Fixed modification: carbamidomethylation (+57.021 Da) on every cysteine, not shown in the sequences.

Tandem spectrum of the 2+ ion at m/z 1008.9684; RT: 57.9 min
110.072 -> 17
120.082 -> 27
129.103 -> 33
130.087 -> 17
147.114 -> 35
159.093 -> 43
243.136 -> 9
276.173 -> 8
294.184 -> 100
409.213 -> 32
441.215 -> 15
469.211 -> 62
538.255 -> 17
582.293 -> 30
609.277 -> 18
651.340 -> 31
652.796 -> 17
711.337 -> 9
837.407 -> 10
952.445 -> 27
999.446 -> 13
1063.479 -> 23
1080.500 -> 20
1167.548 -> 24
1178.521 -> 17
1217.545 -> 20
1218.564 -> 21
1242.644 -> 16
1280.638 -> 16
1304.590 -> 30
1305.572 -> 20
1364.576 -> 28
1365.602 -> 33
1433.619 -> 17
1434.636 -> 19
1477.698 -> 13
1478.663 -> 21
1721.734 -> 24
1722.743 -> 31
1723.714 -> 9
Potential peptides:
  [Acetyl]-IEWLESHQDADIEDFK (prob. 99%)
Molecular formula: C90H129N21O32 | Explained intensity: 57% | Protein match: Endoplasmic reticulum chaperone BiP (HSPA5, P11021) | Organism: Homo sapiens | Measured neutral mass: 2015.922 Da
Annotated peaks: 110.072 imm. H, 120.082 imm. F, 129.103 y1-18, 130.087 y1-17, 147.114 y1, 159.093 imm. W, 243.136 internal-LE, 276.173 y2-18, 294.184 y2, 409.213 y3, 538.255 y4, 609.277 y10^2+, 651.340 y5, 652.796 y11^2+, 837.407 y7, 952.445 y8, 1063.479 y9-17, 1080.500 y9, 1217.545 y10, 1304.590 y11, 1433.619 y12

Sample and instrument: The sample was sourced from Homo sapiens. The proteins had been digested by trypsin. Fragmentation: HCD.